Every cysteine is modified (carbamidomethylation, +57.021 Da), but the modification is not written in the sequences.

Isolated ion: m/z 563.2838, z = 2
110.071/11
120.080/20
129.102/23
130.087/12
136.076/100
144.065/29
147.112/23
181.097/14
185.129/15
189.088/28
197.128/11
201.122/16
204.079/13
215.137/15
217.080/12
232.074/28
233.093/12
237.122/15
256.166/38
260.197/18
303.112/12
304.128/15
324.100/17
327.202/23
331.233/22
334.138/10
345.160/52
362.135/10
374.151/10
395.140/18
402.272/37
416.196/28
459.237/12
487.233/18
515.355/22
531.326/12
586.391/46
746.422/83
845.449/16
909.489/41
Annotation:
ion	m/z
Y immonium	136.076
y7	746.422
internal-CAL	345.160
y6	586.391
y8	909.489
internal-ALA	256.166
y4	402.272
internal-CALA	416.196
a2	189.088
internal-CA	232.074
y1	147.112
internal-ALAA	327.202
y1-H2O	129.102
y5	515.355
y3	331.233
internal-YCA	395.140
y2	260.197
internal-YC	324.100
internal-AL	185.129
internal-CA-CO	204.079
b2	217.080
y1-NH3	130.087
b3-H2O	362.135
Candidate sequences:
1. DTYCALAAIK | almost certain, 99%
Calculated monoisotopic mass: 1124.5536 Da | Precursor error: -0.5 ppm | Explained intensity: 74% | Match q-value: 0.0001 | From protein: UPAR/Ly6 domain-containing protein (G1U593) | Residues: 60-69 | Protein's organism: Oryctolagus cuniculus | Stretches of unproven order: D1-T2

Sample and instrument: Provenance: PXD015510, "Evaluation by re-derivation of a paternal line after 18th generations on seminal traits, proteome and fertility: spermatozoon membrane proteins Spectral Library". The sample comes from Oryctolagus cuniculus cuniculus. Conditions of this sample: strain: paternal line R; material: spermatozoa. The enzyme used for digestion was trypsin. The experiment used TripleTOF 5600 as its mass spectrometer.